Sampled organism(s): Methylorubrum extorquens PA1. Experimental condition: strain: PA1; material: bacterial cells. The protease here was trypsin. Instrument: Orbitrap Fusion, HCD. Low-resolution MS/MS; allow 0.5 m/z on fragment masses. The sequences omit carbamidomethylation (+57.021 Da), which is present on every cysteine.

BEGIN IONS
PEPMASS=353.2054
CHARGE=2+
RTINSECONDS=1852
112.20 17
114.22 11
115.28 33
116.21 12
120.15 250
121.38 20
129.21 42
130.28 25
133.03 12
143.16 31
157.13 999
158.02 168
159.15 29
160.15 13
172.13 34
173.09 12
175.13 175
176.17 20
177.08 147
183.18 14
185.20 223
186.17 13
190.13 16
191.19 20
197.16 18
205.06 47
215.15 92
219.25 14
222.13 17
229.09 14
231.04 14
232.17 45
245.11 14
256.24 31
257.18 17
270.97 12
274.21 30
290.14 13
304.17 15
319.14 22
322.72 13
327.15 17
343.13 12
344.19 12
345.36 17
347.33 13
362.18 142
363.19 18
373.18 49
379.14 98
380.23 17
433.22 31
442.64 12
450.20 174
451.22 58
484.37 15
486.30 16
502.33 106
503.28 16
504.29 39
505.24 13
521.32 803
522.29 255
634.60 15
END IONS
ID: AIAAFGR
Certainty: almost certain, 98%
Chemical formula: C32H52N10O8; Calculated mass: 704.3970 Da; Error: -1.0 ppm; Bond coverage: 5 of 6; Measured neutral mass: 704.396 Da; Stretches of unproven order: A1-I2
Fragment matches:
  157.13 a2
  521.32 y5
  522.29 y5 M+1
  120.15 Imm-F
  185.20 b2
  175.13 y1
  450.20 y4
  362.18 y3-17
  379.14 y3
  215.15 y2-17
  451.22 y4 M+1
  232.17 y2
  504.29 y5-17
  433.22 y4-17
  256.24 b3
  363.19 y3-17 M+1
  380.23 y3 M+1
  505.24 y5-17 M+1